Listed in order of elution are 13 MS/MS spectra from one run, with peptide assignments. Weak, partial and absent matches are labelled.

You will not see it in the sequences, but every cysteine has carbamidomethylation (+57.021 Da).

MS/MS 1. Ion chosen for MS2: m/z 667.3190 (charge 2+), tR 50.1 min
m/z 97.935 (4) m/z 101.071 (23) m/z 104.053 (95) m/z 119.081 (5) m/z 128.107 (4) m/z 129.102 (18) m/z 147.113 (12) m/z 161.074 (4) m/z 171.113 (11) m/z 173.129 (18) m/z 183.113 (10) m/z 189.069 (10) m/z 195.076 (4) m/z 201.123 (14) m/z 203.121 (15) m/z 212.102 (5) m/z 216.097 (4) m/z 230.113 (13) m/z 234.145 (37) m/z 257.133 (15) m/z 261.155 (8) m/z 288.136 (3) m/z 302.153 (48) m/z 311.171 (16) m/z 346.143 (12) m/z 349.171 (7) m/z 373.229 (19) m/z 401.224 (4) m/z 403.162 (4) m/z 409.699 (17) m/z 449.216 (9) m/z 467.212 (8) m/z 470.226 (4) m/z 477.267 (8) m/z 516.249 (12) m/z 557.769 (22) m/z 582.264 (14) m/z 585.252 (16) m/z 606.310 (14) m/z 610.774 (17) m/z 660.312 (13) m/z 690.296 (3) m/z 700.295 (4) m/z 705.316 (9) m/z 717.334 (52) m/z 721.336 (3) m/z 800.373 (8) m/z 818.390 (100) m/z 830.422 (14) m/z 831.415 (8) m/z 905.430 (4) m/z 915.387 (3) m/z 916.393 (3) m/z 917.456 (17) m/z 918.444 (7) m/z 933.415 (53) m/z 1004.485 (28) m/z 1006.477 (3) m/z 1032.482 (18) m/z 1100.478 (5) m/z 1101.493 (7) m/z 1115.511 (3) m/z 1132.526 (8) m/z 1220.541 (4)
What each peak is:
mz,ion
147.113,y1 +K
234.145,y2 +S
349.171,y3 +D
477.267,y4 +K
606.310,y5 +E
721.336,y6 +D
818.390,y7 +P
409.699,y7(2+)
933.415,y8 +D
467.212,y8(2+)
1032.482,y9 +V
582.264,y10(2+) +M
1220.541,y11 +G
610.774,y11(2+)
171.113,b2 +LG
302.153,b3 +M
401.224,b4 +V
516.249,b5 +D
129.102,y1-18
800.373,y7-18
916.393,y8-17
373.229,a4
161.074,GM-28 internal
189.069,GM internal
288.136,GMV internal
346.143,MVD internal
403.162,GMVD internal
470.226,PDEK internal
585.252,PDEKD internal
104.053,imm(M)
Best hit: LGMVDPDEKDSK
Posterior probability: 99%

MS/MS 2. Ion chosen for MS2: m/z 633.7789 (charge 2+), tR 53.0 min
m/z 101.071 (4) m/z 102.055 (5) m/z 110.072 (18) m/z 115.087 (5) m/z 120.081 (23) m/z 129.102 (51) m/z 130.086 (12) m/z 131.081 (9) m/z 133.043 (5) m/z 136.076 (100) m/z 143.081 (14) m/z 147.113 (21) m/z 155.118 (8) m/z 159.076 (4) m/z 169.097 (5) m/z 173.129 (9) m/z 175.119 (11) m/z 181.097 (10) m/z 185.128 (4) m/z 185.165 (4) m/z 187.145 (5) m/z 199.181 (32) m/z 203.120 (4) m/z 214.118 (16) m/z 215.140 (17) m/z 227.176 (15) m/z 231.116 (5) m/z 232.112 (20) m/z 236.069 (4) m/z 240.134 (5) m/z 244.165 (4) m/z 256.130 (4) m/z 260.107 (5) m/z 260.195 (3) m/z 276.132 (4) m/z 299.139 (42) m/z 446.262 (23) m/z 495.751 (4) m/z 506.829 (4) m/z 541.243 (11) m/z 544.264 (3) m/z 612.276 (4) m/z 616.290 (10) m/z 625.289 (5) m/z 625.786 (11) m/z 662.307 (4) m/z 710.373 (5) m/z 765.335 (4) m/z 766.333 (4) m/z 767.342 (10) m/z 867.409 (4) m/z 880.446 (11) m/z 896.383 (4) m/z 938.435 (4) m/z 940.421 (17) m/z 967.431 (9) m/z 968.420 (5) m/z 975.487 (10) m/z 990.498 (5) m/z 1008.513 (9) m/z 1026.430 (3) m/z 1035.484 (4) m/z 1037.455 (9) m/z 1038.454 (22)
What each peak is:
mz,ion
147.113,y1 +K
446.262,y4 +PTT
710.373,y6 +TY
940.421,y8 +DD
129.102,y1-18
130.086,y1-17
299.139,a2
136.076,imm(Y)
Best hit: YYDDTYPTTK
Posterior probability: 90%

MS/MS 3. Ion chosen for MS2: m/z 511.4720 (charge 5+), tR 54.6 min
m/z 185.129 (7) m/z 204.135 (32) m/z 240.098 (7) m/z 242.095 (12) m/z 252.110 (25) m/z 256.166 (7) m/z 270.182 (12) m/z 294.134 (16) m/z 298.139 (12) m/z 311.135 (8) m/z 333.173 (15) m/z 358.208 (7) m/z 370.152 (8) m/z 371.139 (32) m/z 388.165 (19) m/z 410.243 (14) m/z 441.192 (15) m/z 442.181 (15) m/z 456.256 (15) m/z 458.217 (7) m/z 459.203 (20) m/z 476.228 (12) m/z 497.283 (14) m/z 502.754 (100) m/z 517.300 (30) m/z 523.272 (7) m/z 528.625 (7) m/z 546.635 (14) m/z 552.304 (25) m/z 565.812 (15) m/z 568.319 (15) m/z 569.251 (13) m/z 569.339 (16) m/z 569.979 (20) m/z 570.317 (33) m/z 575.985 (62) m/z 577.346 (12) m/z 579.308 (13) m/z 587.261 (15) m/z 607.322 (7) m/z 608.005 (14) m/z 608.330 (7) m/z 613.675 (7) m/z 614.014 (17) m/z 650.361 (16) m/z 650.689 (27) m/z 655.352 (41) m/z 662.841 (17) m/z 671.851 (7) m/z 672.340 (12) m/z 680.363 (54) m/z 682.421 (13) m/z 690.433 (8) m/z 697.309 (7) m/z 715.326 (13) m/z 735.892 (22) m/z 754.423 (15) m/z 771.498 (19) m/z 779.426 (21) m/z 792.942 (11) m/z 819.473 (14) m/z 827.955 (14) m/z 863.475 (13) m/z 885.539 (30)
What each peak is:
mz,ion
456.256,y4
569.339,y5 +I
682.421,y6 +L
819.473,y7 +H
410.243,y7(2+)
607.322,y10(2+) +HQE
671.851,y11(2+) +E
735.892,y12(2+) +K
528.625,y13(3+) +L
827.955,y14(2+) +A
552.304,y14(3+)
863.475,y15(2+) +A
575.985,y15(3+)
613.675,y16(3+) +L
388.165,b3 +QMQ
459.203,b4 +A
587.261,b5 +Q
715.326,b6 +Q
662.841,y11-18(2+)
242.095,b2-18
370.152,b3-18
371.139,b3-17
441.192,b4-18
442.181,b4-17
569.251,b5-18
697.309,b6-18
256.166,LAA internal
Best hit: QMQAQQLAALKEHQEHLIATHK
Posterior probability: 99%
Probably co-isolated: HNVLLLEGK, charge 2, m/z 511.80; its peaks: y2 204.135, b2 252.110, b5 577.346, b6 690.433, y7 771.498, y8 885.539

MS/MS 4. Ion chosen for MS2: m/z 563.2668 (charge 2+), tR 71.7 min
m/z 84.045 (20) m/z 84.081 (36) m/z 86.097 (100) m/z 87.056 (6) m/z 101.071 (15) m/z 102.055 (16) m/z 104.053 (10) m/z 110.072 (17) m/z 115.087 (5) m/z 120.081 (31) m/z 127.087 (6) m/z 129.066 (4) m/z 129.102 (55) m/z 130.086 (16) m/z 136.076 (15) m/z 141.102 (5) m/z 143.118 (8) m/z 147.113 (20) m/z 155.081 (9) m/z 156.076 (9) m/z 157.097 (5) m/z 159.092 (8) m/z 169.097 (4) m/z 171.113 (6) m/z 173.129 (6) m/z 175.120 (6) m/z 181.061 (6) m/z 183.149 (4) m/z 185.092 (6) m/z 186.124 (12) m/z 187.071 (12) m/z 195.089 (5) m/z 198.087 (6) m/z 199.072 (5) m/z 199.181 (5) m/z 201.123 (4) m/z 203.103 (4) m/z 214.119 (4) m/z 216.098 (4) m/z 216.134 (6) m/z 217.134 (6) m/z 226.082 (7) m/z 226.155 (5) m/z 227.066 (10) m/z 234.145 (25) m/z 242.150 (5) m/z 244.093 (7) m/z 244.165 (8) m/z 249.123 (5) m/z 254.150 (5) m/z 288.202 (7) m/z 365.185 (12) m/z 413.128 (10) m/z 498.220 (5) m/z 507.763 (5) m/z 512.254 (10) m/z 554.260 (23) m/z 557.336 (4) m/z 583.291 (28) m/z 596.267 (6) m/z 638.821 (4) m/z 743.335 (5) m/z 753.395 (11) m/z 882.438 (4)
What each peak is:
mz,ion
147.113,y1 +K
234.145,y2 +S
365.185,y3 +M
512.254,y4 +F
583.291,y5 +A
753.395,y7 +GI
882.438,y8 +E
244.093,b2 +QD
129.102,y1-18
130.086,y1-17
216.134,y2-18
226.082,b2-18
227.066,b2-17
413.128,b4-17
596.267,b6-18
743.335,b7-18
101.071,a1
216.098,a2
554.260,parent-18(2+)
143.118,GI-28 internal
171.113,GI internal
187.071,EG internal
242.150,GIA internal
84.045,imm(E-18)
84.081,imm(K-17)
86.097,imm(L/I)
102.055,imm(E)
104.053,imm(M)
120.081,imm(F)
Best hit: QDEGIAFMSK
Posterior probability: 99%

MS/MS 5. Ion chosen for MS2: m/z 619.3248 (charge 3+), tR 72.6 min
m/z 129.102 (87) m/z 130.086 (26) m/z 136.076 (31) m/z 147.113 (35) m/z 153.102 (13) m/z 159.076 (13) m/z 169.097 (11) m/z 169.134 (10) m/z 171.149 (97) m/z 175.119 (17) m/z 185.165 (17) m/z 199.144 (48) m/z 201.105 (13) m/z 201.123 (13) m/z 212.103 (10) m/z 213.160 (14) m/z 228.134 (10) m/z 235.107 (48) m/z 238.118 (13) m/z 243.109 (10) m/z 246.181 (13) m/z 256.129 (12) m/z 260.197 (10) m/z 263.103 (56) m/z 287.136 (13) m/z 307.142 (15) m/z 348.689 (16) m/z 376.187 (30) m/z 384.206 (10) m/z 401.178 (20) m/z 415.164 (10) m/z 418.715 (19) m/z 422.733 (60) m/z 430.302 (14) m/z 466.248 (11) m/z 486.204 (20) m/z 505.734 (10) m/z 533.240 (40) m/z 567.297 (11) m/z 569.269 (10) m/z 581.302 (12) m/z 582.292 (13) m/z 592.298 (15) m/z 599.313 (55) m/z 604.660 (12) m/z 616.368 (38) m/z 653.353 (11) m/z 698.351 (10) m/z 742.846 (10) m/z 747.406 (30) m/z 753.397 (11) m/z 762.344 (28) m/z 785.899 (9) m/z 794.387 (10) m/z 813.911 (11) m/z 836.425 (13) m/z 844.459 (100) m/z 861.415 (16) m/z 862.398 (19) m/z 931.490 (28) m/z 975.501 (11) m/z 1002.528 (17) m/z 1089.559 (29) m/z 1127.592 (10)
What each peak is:
mz,ion
147.113,y1 +K
246.181,y2 +V
430.302,y4 +AI
616.368,y6 +GE
747.406,y7 +M
844.459,y8 +P
422.733,y8(2+)
931.490,y9 +S
466.248,y9(2+)
1002.528,y10 +A
1089.559,y11 +S
199.144,b2 +VV
599.313,b6
129.102,y1-18
130.086,y1-17
581.302,b6-18
582.292,b6-17
836.425,b9-18
171.149,a2
159.076,TG internal
169.097,PA internal
185.165,IV-28 internal
201.123,VT internal
212.103,NP internal
213.160,IV internal
238.118,PAS-18 internal
243.109,QN internal
256.129,PAS internal
287.136,TGQ internal
401.178,TGQN internal
415.164,PMGE internal
486.204,PMGEA internal
Best hit: VVTGQNPASASPMGEAIVK
Posterior probability: 99%

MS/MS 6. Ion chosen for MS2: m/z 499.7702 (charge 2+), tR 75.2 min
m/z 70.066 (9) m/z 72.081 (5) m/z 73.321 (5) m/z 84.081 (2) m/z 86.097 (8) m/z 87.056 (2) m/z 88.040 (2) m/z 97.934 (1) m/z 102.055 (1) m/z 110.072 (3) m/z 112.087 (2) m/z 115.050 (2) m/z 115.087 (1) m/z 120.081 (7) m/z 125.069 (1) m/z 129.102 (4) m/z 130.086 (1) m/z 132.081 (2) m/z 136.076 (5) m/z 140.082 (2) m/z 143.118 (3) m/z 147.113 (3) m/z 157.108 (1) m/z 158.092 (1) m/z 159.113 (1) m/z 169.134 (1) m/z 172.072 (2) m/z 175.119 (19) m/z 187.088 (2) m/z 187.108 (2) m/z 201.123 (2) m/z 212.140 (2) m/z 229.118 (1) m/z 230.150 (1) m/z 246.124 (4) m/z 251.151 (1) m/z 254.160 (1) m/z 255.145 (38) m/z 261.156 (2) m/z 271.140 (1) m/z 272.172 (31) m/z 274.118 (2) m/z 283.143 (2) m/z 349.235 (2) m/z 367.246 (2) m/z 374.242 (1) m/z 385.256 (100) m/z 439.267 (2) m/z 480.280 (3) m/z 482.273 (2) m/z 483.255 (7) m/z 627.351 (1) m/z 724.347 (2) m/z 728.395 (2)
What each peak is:
mz,ion
147.113,y1 +K
480.280,y4 +YGL
627.351,y5 +F
728.395,y6 +T
172.072,b2 +NG
271.140,b3 +V
129.102,y1-18
130.086,y1-17
87.056,a1
72.081,imm(V)
84.081,imm(K-17)
86.097,imm(L/I)
120.081,imm(F)
136.076,imm(Y)
Best hit: NGVTFYGLK
Posterior probability: 90%

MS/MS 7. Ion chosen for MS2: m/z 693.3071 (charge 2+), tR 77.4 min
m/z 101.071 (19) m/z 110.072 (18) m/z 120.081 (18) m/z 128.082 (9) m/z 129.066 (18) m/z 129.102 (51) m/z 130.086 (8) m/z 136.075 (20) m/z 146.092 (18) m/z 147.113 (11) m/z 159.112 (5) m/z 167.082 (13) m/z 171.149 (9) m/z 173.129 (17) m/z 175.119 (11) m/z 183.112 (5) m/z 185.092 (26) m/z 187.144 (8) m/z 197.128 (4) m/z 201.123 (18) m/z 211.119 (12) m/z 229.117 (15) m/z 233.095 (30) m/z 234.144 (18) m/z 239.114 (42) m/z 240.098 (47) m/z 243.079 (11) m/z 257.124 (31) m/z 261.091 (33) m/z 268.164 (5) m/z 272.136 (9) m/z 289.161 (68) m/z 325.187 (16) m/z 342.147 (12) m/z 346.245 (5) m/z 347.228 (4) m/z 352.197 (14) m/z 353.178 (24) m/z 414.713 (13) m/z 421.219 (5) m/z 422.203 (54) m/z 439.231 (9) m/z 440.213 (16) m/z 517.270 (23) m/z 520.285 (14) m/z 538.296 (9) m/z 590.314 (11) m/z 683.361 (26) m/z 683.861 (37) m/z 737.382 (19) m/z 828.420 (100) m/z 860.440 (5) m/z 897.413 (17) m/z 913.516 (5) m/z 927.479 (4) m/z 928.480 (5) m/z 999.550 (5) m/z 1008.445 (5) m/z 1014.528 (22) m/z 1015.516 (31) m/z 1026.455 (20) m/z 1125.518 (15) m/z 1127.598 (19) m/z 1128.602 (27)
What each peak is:
mz,ion
147.113,y1 +K
234.144,y2 +S
347.228,y3 +I
590.314,y5 +DQ
737.382,y6 +F
897.413,y7 +C
1026.455,y8 +E
1125.518,y9 +V
261.091,b2 +EM
129.102,y1-18
130.086,y1-17
1008.445,y8-18
243.079,b2-18
342.147,b3-18
233.095,a2
101.071,imm(Q)
120.081,imm(F)
Best hit: EMVECFDQISK
Posterior probability: 99%

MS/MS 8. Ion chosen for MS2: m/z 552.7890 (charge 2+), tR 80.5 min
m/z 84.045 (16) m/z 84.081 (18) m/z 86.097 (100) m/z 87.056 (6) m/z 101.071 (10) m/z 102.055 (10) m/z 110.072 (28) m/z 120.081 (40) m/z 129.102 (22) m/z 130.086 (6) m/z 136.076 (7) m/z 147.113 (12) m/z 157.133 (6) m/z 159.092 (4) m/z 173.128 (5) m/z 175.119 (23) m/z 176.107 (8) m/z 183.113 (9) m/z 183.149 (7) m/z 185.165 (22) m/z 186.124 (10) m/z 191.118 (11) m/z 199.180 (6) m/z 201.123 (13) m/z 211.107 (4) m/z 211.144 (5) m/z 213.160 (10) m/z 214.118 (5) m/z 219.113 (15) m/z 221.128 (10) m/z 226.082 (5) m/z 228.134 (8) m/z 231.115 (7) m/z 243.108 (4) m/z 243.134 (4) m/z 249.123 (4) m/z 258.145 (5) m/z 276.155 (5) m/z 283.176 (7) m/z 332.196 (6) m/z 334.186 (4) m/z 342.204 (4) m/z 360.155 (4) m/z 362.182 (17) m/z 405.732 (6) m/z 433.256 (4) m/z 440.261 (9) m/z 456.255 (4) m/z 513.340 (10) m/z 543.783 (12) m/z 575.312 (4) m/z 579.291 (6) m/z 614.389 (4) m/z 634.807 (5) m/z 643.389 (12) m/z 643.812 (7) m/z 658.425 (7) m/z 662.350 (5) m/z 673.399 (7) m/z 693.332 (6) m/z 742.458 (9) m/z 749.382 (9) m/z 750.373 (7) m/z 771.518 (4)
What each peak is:
mz,ion
147.113,y1 +K
276.155,y2 +E
662.350,y5 +SWL
749.382,y6 +S
243.108,b2 +QN
129.102,y1-18
130.086,y1-17
258.145,y2-18
226.082,b2-17
101.071,a1
543.783,parent-18(2+)
84.045,imm(E-18)
84.081,imm(K-17)
86.097,imm(L/I)
87.056,imm(N)
102.055,imm(E)
159.092,imm(W)
Best hit: QNLSSWLEK
Posterior probability: 99%

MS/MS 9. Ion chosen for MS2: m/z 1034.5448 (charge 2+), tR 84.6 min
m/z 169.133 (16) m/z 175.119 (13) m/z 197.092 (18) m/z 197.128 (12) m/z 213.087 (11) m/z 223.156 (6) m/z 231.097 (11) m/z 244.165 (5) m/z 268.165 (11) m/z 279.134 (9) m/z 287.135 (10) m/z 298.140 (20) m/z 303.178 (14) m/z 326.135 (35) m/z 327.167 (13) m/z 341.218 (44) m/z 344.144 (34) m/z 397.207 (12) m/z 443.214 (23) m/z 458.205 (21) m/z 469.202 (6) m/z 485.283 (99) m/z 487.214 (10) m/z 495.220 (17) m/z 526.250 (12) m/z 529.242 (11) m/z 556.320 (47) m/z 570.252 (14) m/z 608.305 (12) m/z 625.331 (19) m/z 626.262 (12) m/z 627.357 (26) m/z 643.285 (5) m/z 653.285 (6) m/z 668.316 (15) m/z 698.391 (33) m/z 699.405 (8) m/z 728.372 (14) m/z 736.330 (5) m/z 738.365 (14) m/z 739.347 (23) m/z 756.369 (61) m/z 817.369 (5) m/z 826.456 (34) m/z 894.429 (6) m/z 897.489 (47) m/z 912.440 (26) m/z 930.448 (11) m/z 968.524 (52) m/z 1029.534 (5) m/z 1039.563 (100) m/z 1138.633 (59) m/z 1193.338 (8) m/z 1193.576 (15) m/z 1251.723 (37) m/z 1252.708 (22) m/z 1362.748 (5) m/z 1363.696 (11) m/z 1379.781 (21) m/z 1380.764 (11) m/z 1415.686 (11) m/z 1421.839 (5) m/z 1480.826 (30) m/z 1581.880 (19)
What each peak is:
mz,ion
175.119,y1 +R
485.283,y4 +PVN
556.320,y5 +A
627.357,y6 +A
698.391,y7 +A
826.456,y8 +Q
897.489,y9 +A
968.524,y10 +A
1039.563,y11 +A
1138.633,y12 +V
1251.723,y13 +L
1379.781,y14 +Q
1480.826,y15 +T
1581.880,y16 +T
487.214,b5
817.369,b8 +TTQ
930.448,b9 +L
1029.534,b10 +V
1362.748,y14-17
469.202,b5-18
570.252,b6-18
912.440,b9-18
169.133,PV-28 internal
197.128,PV internal
268.165,APV internal
287.135,TGQ internal
341.218,QLV internal
Best hit: EATGQTTQLVAAAQAAAPVNR
Posterior probability: 98%

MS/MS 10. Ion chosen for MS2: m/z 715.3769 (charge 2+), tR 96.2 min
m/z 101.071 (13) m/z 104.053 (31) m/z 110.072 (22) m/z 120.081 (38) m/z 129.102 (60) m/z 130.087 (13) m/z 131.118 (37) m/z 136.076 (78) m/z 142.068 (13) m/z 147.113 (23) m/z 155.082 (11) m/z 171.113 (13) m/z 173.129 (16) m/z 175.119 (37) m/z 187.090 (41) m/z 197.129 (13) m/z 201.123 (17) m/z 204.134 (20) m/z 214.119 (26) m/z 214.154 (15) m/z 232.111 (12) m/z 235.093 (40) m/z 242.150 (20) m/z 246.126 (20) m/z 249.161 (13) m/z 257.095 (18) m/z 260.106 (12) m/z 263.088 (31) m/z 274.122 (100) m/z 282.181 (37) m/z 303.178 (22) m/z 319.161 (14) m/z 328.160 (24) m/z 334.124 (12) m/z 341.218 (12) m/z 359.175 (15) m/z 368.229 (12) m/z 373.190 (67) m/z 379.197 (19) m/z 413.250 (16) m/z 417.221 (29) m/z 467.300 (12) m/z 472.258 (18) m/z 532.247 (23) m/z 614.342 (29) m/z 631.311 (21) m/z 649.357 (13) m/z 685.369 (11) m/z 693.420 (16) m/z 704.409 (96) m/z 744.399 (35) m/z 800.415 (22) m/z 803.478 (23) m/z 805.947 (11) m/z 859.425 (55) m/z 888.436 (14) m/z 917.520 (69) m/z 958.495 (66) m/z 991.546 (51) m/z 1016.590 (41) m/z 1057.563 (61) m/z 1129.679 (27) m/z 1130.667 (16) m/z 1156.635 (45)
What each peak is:
mz,ion
175.119,y1 +R
417.221,y3 +QN
532.247,y4 +D
631.311,y5 +V
744.399,y6 +L
859.425,y7 +D
958.495,y8 +V
1057.563,y9 +V
1156.635,y10 +V
274.122,b2 +LC
373.190,b3 +V
472.258,b4 +V
246.126,a2
359.175,CVV internal
101.071,imm(Q)
Best hit: LCVVVDLVDQNR
Posterior probability: 99%

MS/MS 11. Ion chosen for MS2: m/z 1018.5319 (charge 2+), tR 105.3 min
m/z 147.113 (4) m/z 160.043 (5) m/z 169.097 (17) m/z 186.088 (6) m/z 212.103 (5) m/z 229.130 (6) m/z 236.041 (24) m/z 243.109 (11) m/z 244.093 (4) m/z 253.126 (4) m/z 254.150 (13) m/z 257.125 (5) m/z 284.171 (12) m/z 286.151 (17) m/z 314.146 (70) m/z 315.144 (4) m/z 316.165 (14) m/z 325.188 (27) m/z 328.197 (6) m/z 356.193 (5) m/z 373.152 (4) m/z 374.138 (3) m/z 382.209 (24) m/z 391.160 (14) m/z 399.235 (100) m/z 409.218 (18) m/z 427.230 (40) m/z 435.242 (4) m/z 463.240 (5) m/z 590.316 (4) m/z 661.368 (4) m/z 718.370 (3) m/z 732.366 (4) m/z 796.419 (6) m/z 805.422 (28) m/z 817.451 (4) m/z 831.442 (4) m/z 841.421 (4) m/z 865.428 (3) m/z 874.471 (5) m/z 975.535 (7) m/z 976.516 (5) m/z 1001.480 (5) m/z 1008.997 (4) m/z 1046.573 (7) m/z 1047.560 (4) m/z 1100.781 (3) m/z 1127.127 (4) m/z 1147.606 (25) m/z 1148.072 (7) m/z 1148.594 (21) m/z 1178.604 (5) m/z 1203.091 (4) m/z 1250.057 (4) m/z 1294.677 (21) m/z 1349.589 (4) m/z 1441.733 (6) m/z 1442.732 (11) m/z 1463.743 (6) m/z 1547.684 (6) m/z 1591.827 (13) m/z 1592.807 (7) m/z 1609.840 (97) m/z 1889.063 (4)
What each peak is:
mz,ion
147.113,y1 +K
284.171,y2 +H
817.451,y7
874.471,y8 +G
975.535,y9 +T
1046.573,y10 +A
1147.606,y11 +T
1294.677,y12 +F
1441.733,y13 +F
1609.840,y15 +PA
805.422,y15(2+)
186.088,b3 +AGG
257.125,b4 +A
314.146,b5 +G
427.230,b6 +I
1591.827,y15-18
1592.807,y15-17
796.419,y15-18(2+)
409.218,b6-18
229.130,a4
286.151,a5
399.235,a6
169.097,PA internal
243.109,GGAG internal
316.165,PAF internal
Best hit: AGGAGIPAFFTATGYGTLVHK
Posterior probability: 99%

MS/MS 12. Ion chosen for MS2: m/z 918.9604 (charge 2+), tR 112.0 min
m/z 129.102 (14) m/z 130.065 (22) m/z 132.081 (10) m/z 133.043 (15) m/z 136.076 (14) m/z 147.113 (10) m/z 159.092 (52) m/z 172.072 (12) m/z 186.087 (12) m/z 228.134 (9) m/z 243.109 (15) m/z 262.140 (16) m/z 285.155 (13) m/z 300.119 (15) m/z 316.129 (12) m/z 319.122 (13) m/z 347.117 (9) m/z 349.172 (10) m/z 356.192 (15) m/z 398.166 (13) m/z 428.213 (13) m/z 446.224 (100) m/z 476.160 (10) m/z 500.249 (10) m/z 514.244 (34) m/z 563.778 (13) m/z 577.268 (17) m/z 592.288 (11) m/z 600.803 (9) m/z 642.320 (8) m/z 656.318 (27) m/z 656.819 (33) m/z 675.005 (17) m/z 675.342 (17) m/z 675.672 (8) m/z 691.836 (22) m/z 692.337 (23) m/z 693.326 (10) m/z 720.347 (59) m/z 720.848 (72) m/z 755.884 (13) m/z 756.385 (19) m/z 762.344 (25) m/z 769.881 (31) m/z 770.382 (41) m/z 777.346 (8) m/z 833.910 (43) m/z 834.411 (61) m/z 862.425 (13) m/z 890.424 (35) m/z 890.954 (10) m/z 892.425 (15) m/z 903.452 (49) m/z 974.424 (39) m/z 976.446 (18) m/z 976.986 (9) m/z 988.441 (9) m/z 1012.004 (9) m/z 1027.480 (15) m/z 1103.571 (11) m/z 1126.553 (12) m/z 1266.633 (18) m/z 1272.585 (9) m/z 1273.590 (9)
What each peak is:
mz,ion
147.113,y1 +K
262.140,y2 +D
129.102,y1-18
Best hit: FDQENLVGEVRMRDK picked at isotope +1
Posterior probability: 15%
Alternatives: KNHHRHHKPDVM(+15.99)ER (prob. 10%); none of these (prob. 75%)
The fragments do not clearly separate these candidates.

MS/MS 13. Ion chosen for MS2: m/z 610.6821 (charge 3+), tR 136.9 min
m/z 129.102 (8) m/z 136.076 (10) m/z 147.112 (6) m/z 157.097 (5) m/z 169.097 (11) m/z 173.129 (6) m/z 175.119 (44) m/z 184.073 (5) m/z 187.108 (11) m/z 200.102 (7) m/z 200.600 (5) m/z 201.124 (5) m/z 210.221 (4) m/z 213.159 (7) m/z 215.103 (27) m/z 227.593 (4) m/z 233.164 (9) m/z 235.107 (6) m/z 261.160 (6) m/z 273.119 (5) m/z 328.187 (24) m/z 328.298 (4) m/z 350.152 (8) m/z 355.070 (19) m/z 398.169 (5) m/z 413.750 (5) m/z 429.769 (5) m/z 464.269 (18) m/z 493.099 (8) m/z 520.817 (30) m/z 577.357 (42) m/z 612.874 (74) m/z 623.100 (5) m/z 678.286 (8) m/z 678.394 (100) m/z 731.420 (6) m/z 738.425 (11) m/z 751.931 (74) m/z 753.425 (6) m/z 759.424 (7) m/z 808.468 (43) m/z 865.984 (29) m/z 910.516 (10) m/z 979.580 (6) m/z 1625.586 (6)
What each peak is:
mz,ion
175.119,y1 +R
413.750,y7(2+)
464.269,y8(2+) +T
520.817,y9(2+) +I
577.357,y10(2+) +L
612.874,y11(2+) +A
678.394,y12(2+) +M
751.931,y13(2+) +F
808.468,y14(2+) +L
865.984,y15(2+) +D
215.103,b2 +VD
328.187,b3 +L
273.119,y2-17
738.425,y6-17
910.516,y8-17
187.108,a2
169.097,AP internal
233.164,LF-28 internal
261.160,LF internal
350.152,FMA internal
Best hit: VDLFMALITAPVRLDR
Posterior probability: 99%

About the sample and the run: The sample derives from Nematostella vectensis. Digested with trypsin. Spectra were acquired by HCD fragmentation; the instrument was Q Exactive.